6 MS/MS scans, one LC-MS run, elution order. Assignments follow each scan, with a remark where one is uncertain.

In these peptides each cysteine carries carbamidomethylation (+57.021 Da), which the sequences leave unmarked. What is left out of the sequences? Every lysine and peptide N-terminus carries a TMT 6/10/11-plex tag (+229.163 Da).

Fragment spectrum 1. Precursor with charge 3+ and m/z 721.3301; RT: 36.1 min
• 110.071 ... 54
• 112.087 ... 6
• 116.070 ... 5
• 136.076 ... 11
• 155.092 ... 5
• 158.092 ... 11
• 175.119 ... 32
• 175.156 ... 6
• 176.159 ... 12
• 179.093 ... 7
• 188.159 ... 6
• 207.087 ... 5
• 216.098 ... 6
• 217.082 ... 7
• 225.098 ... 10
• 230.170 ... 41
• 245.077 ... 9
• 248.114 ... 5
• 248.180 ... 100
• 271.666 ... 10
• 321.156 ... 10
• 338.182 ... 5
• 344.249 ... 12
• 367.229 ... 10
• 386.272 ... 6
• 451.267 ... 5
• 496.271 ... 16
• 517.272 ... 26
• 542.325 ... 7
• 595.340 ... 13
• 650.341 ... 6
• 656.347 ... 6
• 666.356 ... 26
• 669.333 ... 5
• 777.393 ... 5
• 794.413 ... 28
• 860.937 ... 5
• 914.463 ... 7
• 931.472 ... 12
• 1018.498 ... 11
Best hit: RSS(+79.97)LS(+79.97)SHSHQSQIYR - doubtful; else RSS(+79.97)LSS(+79.97)HSHQSQIYR - doubtful; else RS(+79.97)SLS(+79.97)SHSHQSQIYR - doubtful; else RS(+79.97)SLSS(+79.97)HSHQSQIYR - doubtful
Source protein: Protein transport protein Sec16A (SEC16A, O15027)
Position in protein: 1367-1381
Observed mass: 2160.968 Da
Fragment assignments, assuming the first: immonium H at 110.071, immonium R-NH3 at 112.087, immonium Y at 136.076, y1-NH3 at 158.092, y1 at 175.119, internal SH-H2O at 207.087, internal QS at 216.098, internal SH at 225.098, tag ion at 230.170, b3-H3PO4^2 at 271.666, y2-NH3 at 321.156, y2 at 338.182, b1 at 386.272, y3 at 451.267, b3-H3PO4 at 542.325, y5 at 666.356, y6-NH3 at 777.393, y6 at 794.413, y7 at 931.472, y8 at 1018.498

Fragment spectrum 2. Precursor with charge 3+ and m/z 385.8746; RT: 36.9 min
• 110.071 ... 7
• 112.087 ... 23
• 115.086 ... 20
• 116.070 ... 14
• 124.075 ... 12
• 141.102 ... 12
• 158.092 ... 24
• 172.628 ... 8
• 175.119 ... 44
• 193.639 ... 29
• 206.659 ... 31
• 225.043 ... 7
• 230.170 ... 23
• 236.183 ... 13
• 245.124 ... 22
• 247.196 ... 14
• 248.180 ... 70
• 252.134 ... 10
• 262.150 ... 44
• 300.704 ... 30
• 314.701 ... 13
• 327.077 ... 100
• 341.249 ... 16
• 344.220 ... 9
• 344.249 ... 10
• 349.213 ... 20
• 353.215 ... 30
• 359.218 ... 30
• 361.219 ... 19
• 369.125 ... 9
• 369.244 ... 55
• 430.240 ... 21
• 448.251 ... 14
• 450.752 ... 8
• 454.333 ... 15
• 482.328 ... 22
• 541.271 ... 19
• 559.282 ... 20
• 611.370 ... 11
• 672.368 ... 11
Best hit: RLES(+79.97)VSR - confident
PTMs: phosphorylation on S4
Chemical formula: C42[13C]4H84N14[15N]O17P
Monoisotopic mass: 1154.6012 Da
Observed mass: 1154.602 Da
Fragment assignments: immonium R-NH3 at 112.087, y1-NH3 at 158.092, y1 at 175.119, b1^2 at 193.639, tag ion at 230.170, y2-NH3 at 245.124, y2 at 262.150, b3^2 at 314.701, b4-H3PO4^2 at 349.213, p-H3PO4^3 at 353.215, y3 at 361.219, y4-H3PO4 at 430.240, b2-NH3 at 482.328, y5-H3PO4 at 559.282, b3-NH3 at 611.370, y6-H3PO4 at 672.368

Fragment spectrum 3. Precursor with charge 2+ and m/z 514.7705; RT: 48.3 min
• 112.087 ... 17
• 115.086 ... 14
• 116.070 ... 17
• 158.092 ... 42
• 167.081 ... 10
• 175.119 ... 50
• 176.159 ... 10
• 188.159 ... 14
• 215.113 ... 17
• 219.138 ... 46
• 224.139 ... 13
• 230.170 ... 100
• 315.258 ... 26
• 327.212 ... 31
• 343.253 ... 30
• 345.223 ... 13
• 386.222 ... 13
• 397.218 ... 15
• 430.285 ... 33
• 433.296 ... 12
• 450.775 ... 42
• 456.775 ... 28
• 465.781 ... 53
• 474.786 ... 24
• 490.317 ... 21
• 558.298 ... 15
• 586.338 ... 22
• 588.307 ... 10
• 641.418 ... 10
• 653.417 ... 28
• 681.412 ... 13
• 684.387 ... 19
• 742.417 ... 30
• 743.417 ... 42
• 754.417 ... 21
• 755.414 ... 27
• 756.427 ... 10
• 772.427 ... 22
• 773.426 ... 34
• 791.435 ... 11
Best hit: LSSS(+79.97)LGR - leaning; else LSS(+79.97)SLGR - doubtful; else ISSS(+79.97)LGR - doubtful
Observed mass: 1027.526 Da
Fragment assignments, assuming the first: immonium R-NH3 at 112.087, y1-NH3 at 158.092, y1 at 175.119, y2-NH3 at 215.113, tag ion at 230.170, a1 at 315.258, y3-H2O at 327.212, b1 at 343.253, y3 at 345.223, b2 at 430.285, p-H3PO4^2 at 465.781, b4-H3PO4 at 586.338, y6-H3PO4 at 588.307

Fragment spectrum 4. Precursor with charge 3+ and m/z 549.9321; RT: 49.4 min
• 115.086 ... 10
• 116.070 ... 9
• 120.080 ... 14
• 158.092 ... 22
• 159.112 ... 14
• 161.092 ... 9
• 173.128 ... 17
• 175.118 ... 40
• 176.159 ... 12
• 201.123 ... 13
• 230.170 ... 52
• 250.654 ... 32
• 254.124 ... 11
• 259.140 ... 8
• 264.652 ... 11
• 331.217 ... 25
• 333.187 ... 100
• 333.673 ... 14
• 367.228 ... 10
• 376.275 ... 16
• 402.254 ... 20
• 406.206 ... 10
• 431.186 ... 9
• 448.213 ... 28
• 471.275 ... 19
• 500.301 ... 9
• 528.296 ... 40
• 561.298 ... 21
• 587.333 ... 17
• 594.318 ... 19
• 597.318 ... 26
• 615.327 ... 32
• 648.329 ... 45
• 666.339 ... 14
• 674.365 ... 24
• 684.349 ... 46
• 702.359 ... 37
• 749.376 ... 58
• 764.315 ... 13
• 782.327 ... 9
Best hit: TAS(+79.97)GSSVTSLDGTR - fairly confident
PTMs: phosphorylation on S3
Chemical formula: C60[13C]4H112N18[15N]O29P
Monoisotopic mass: 1646.7715 Da
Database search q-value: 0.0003
Source protein: Protein NDRG1 (NDRG1, Q92597)
Position in protein: 328-341
Observed mass: 1646.774 Da
Fragment assignments: y1-NH3 at 158.092, internal VT-CO at 173.128, y1 at 175.118, internal VT at 201.123, tag ion at 230.170, y2-NH3 at 259.140, b1 at 331.217, y3 at 333.187, b2 at 402.254, y4-NH3 at 431.186, y4 at 448.213, b3-H3PO4 at 471.275, b4-H3PO4 at 528.296, y5 at 561.298, b5-H3PO4 at 615.327, y6 at 648.329, b6-H3PO4 at 702.359, y7 at 749.376, b6-H2O at 782.327

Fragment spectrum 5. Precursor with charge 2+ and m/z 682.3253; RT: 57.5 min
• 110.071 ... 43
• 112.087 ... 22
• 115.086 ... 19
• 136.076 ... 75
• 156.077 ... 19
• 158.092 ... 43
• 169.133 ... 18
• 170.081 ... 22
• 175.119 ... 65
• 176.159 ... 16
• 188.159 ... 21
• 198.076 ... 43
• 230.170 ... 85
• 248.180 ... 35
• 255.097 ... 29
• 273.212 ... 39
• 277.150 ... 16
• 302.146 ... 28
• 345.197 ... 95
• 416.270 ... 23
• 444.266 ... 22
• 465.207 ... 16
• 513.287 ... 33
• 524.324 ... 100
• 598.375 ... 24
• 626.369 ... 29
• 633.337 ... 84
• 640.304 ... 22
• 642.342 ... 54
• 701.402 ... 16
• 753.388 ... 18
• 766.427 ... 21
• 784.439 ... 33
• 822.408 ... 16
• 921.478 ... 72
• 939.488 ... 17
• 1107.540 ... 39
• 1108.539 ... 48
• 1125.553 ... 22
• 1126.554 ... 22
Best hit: DVS(+79.97)LGTYGSR - confident
PTMs: phosphorylation on S3
Chemical formula: C52[13C]4H92N14[15N]O22P
Monoisotopic mass: 1362.6384 Da
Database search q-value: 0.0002
Source protein: 182 kDa tankyrase-1-binding protein (TNKS1BP1, Q9C0C2)
Position in protein: 934-943
Observed mass: 1362.636 Da
Fragment assignments: immonium R-NH3 at 112.087, immonium Y at 136.076, y1-NH3 at 158.092, y1 at 175.119, tag ion at 230.170, y3-NH3 at 302.146, b1 at 345.197, a2 at 416.270, b2 at 444.266, y4-NH3 at 465.207, b3-H3PO4 at 513.287, b4-H3PO4 at 626.369, p-H3PO4^2 at 633.337, y6 at 640.304, y7 at 753.388, b6-H3PO4 at 784.439, y8-H3PO4 at 822.408, y9-H3PO4 at 921.478

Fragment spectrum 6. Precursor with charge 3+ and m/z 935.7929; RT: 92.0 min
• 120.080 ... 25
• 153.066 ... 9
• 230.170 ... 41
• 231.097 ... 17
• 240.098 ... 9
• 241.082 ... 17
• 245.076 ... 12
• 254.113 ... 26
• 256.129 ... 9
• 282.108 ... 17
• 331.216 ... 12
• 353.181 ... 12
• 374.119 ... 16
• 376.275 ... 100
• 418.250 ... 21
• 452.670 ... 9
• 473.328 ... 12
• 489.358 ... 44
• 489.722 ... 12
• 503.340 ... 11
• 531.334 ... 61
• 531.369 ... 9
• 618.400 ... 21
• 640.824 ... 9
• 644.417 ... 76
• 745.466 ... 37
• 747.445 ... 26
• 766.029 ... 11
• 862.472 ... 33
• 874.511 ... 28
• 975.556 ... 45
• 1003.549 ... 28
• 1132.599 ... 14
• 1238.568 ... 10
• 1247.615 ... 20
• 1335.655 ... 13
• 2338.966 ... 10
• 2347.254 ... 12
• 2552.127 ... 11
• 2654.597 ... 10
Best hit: TSLITEEEDSTS(+79.97)EVLDEELK - tentative; else TSLITEEEDS(+79.97)TSEVLDEELK - doubtful; else TSLITEEEDST(+79.97)SEVLDEELK - doubtful
Source protein: Soluble lamin-associated protein of 75 kDa (FAM169A, Q9Y6X4)
Position in protein: 438-457
Observed mass: 2804.357 Da
Fragment assignments, assuming the first: tag ion at 230.170, internal TE at 231.097, internal ED at 245.076, b1 at 331.216, internal EED at 374.119, y1 at 376.275, b2 at 418.250, y2 at 489.358, a3 at 503.340, b3 at 531.334, y3 at 618.400, b4 at 644.417, b5 at 745.466, y4 at 747.445, y5 at 862.472, b6 at 874.511, y6 at 975.556, b7 at 1003.549, b8 at 1132.599, b9 at 1247.615

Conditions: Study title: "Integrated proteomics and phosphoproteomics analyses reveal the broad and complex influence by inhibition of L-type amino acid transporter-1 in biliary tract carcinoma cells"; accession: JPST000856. Species: Homo sapiens. Conditions of this sample: strain: KKU-100; material: biliary tract cancer cells; extract: IMAC phosphopeptide enrichment. Proteolytic enzyme: trypsin. Spectra were acquired on Q Exactive.